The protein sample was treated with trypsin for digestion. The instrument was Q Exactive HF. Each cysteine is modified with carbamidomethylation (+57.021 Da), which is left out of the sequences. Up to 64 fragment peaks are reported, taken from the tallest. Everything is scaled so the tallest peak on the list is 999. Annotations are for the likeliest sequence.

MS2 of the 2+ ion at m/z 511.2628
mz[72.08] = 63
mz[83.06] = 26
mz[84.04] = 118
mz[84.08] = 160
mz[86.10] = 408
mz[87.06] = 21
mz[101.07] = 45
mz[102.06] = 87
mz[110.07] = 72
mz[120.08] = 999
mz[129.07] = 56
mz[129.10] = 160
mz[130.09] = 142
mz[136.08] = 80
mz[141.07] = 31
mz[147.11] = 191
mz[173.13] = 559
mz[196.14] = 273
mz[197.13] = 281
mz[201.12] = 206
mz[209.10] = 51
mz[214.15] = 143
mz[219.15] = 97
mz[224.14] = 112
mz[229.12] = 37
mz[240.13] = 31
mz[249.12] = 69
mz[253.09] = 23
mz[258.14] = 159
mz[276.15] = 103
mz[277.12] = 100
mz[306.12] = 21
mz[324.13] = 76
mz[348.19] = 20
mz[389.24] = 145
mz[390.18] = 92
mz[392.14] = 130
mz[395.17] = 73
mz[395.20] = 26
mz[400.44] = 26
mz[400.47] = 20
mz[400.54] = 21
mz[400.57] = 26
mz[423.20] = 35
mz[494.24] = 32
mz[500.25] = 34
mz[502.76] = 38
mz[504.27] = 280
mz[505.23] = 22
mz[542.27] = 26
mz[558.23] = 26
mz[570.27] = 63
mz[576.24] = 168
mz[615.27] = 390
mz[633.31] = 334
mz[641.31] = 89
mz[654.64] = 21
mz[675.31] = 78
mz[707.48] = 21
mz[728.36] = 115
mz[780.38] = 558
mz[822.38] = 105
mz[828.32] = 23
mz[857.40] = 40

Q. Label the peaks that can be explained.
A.
84.04,imm E-18
84.08,imm K-17
86.10,imm L/I
101.07,a(1)
102.06,imm E
120.08,imm F
129.10,y(1)-18
130.09,y(1)-17
147.11,y(1)
201.12,int(DL-28)
214.15,a(2)
224.14,b(2)-18
229.12,int(DL)
249.12,int(FE-28)
258.14,y(2)-18
276.15,y(2)
277.12,int(FE)
389.24,y(3)
392.14,int(FED)
500.25,b(4)-18
504.27,y(4)
615.27,b(5)-18
633.31,y(5)
728.36,b(6)-18
780.38,y(6)
857.40,b(7)-18

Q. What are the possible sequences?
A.
1) QLFEDLEK [99%]